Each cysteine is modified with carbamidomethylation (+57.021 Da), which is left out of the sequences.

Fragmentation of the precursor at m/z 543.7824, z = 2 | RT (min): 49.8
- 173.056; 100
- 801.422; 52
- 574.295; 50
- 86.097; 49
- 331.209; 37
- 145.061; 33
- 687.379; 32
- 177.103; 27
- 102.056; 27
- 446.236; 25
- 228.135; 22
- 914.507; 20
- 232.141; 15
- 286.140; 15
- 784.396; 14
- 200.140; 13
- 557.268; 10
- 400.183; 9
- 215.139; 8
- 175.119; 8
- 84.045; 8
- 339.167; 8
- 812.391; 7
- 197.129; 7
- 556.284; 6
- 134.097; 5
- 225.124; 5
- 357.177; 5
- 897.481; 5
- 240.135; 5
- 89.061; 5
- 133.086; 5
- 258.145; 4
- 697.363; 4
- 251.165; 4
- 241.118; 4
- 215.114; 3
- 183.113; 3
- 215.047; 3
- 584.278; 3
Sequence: (+43.01)-EINIQDVGR
Certainty: fairly confident
PTMs: carbamylation on the N-terminus | Elemental formula: C44H75N15O17 | Error: +3.4 ppm | Intensity explained: 84% | Cleavages seen: 8 of 8 | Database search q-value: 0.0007 | Neutral mass: 1085.550 Da
Ion assignments:
- 173.056; 100 <b1>
- 801.422; 52 <y7>
- 574.295; 50 <y5>
- 86.097; 49 <imm L/I>
- 331.209; 37 <y3>
- 145.061; 33 <a1>
- 687.379; 32 <y6>
- 177.103; 27 <unknown>
- 102.056; 27 <imm E>
- 446.236; 25 <y4>
- 228.135; 22 <int IN>
- 914.507; 20 <y8>
- 232.141; 15 <y2>
- 286.140; 15 <b2>
- 784.396; 14 <y7-NH3>
- 200.140; 13 <int IN-CO>
- 557.268; 10 <y5-NH3>
- 400.183; 9 <b3>
- 215.139; 8 <unknown>
- 175.119; 8 <y1>
- 84.045; 8 <imm E-H2O>
- 339.167; 8 <unknown>
- 812.391; 7 <unknown>
- 197.129; 7 <unknown>
- 556.284; 6 <y5-H2O>
- 134.097; 5 <unknown>
- 225.124; 5 <unknown>
- 357.177; 5 <int IQD>
- 897.481; 5 <y8-NH3>
- 240.135; 5 <unknown>
- 89.061; 5 <unknown>
- 133.086; 5 <unknown>
- 258.145; 4 <a2>
- 697.363; 4 <unknown>
- 251.165; 4 <unknown>
- 241.118; 4 <unknown>
- 215.114; 3 <y2-NH3>
- 183.113; 3 <unknown>
- 215.047; 3 <unknown>
- 584.278; 3 <unknown>

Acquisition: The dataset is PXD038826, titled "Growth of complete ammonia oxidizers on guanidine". The sample material stems from Candidatus Nitrospira inopinata. Digestion enzyme: trypsin. Fragmentation by HCD; spectra measured on Q Exactive HF.